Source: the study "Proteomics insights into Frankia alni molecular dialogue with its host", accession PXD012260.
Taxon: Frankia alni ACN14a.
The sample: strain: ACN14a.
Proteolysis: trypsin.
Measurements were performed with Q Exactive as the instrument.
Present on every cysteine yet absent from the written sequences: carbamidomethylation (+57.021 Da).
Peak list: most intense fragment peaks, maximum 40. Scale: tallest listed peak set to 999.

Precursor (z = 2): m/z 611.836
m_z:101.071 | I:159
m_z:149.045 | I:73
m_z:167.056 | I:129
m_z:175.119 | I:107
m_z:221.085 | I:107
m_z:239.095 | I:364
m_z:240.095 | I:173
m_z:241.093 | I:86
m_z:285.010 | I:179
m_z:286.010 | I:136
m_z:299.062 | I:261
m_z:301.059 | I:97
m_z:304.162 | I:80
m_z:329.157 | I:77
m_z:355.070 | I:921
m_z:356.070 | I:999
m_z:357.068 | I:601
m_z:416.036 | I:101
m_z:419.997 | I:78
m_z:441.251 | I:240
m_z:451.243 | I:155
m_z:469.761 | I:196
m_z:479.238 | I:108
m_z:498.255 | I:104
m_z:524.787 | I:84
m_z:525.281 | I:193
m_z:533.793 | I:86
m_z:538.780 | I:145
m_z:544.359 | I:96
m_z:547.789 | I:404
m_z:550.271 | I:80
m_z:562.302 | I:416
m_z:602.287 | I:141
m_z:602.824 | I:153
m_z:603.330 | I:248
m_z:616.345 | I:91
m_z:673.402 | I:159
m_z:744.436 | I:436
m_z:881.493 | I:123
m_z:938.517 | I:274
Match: VGQGHAEQLRK
Match confidence: 0.99
Also possible: -
Modifications: none
Elemental formula: C51H87N19O16
Calculated monoisotopic mass: 1221.6578 Da
Intensity explained: 39%
Bonds covered: 8 of 10
Protein: Beta-phosphoglucomutase (pgcM, Q0RBC9)
Protein positions: 222-232
Observed mass: 1221.657 Da
Order not fixed by the main ion series: Q8-R10
Fragment annotation:
m_z:101.071 | I:159 | assignment:Imm-Q
m_z:149.045 | I:73 | assignment:?
m_z:167.056 | I:129 | assignment:?
m_z:175.119 | I:107 | assignment:?
m_z:221.085 | I:107 | assignment:?
m_z:239.095 | I:364 | assignment:?
m_z:240.095 | I:173 | assignment:?
m_z:241.093 | I:86 | assignment:?
m_z:285.010 | I:179 | assignment:?
m_z:286.010 | I:136 | assignment:?
m_z:299.062 | I:261 | assignment:?
m_z:301.059 | I:97 | assignment:?
m_z:304.162 | I:80 | assignment:?
m_z:329.157 | I:77 | assignment:?
m_z:355.070 | I:921 | assignment:?
m_z:356.070 | I:999 | assignment:?
m_z:357.068 | I:601 | assignment:?
m_z:416.036 | I:101 | assignment:?
m_z:419.997 | I:78 | assignment:?
m_z:441.251 | I:240 | assignment:y7(2+)
m_z:451.243 | I:155 | assignment:a5
m_z:469.761 | I:196 | assignment:y8(2+)
m_z:479.238 | I:108 | assignment:b5
m_z:498.255 | I:104 | assignment:?
m_z:524.787 | I:84 | assignment:y9-18(2+)
m_z:525.281 | I:193 | assignment:y9-17(2+)
m_z:533.793 | I:86 | assignment:y9(2+)
m_z:538.780 | I:145 | assignment:b10(2+)
m_z:544.359 | I:96 | assignment:y4
m_z:547.789 | I:404 | assignment:?
m_z:550.271 | I:80 | assignment:b6
m_z:562.302 | I:416 | assignment:y10(2+)
m_z:602.287 | I:141 | assignment:?
m_z:602.824 | I:153 | assignment:p-18(2+)
m_z:603.330 | I:248 | assignment:p-17(2+)
m_z:616.345 | I:91 | assignment:?
m_z:673.402 | I:159 | assignment:y5
m_z:744.436 | I:436 | assignment:y6
m_z:881.493 | I:123 | assignment:y7
m_z:938.517 | I:274 | assignment:y8